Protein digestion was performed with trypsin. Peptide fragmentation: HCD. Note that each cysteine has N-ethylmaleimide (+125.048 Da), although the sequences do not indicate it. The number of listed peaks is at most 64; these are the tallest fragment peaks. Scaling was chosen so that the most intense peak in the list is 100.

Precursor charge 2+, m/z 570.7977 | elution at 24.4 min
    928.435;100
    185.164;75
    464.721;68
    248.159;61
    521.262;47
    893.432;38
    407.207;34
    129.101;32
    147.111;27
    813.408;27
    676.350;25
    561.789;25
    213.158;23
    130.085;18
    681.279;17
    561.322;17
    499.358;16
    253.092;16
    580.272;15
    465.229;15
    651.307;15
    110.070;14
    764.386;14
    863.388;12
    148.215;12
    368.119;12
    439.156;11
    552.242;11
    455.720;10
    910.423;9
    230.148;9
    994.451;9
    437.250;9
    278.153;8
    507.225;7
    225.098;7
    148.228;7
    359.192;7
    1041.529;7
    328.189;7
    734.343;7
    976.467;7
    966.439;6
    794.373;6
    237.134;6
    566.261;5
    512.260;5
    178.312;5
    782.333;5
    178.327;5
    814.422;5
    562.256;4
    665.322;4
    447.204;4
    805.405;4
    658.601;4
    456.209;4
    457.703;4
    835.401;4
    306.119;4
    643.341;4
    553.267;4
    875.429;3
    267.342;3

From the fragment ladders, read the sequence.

The precursor at m/z 570.7977, charge 2+, has a neutral mass of 1139.581 Da.

From a start of water plus a proton (19.018), the y ions read from the C-terminal end:
y1 147.111: +128.093 = K
y2 248.159: +101.048 = T
y ion 561.322: +313.163 = a stretch that the mass alone does not identify
y ion 676.350: +115.028 = D
y ion 813.408: +137.058 = H
y ion 928.435: +115.027 = D
y ion 1041.529: +113.094 = L/I
Remainder from the last y ion to MH+: 99.06 = V

Take a proton (1.007) as the start and read the b series from the N-terminus:
b2 213.158: +212.151 = possibly L/I + V
b3 328.189: +115.031 = D
b5 580.272: +252.083 = possibly D + H
b6 651.307: +71.035 = A
b7 764.386: +113.079 = L/I
b8 893.432: +129.046 = E
Gap from the last b ion to MH+ - H2O: 229.15 = possibly K + T

Peptide: VIDHDALETK | calculated mass: 1139.582 Da. The mass differences alone cannot distinguish L from I.

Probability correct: 99%
Peak assignments: 110.070 = imm(H); 129.101 = y1-H2O; 130.085 = y1-NH3; 147.111 = y1; 185.164 = a2; 213.158 = b2; 225.098 = internal DH-CO; 230.148 = y2-H2O; 248.159 = y2; 253.092 = internal DH; 328.189 = b3; 359.192 = y3-H2O; 368.119 = internal DHD; 407.207 = y7++; 439.156 = internal DHDA; 455.720 = y8-H2O++; 456.209 = y8-NH3++; 464.721 = y8++; 512.260 = y9-H2O++; 521.262 = y9++; 561.322 = y5; 561.789 = precursor-H2O++; 562.256 = b5-H2O; 580.272 = b5; 651.307 = b6; 676.350 = y6; 764.386 = b7; 813.408 = y7; 875.429 = b8-H2O; 893.432 = b8; 910.423 = y8-H2O; 928.435 = y8; 976.467 = b9-H2O; 1041.529 = y9